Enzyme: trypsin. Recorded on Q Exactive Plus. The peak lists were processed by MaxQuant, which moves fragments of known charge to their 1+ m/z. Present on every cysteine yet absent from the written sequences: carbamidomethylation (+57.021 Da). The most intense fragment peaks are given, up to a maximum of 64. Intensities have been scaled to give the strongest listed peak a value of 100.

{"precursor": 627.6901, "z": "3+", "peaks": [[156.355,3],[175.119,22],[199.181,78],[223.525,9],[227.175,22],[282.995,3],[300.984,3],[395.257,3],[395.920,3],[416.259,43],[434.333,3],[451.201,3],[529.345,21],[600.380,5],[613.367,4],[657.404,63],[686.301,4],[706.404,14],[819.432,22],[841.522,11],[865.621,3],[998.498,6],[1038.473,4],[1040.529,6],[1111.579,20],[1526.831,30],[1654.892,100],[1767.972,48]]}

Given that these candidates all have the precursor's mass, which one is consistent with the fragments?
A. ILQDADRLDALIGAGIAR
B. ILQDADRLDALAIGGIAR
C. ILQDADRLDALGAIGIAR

Option C, ILQDADRLDALGAIGIAR. Series b and y, matched ions: 12 for A, 12 for B and 14 for C.

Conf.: confident
Assigned peaks: y1 (175.119), a2 (199.181), b2 (227.175), y4 (416.259), y5 (529.345), y6 (600.380), y12++ (613.367), y7 (657.404), y14++ (706.404), y16-NH3++ (819.432), y9 (841.522), b9 (1040.529), b10 (1111.579), y15 (1526.831), y16 (1654.892), y17 (1767.972)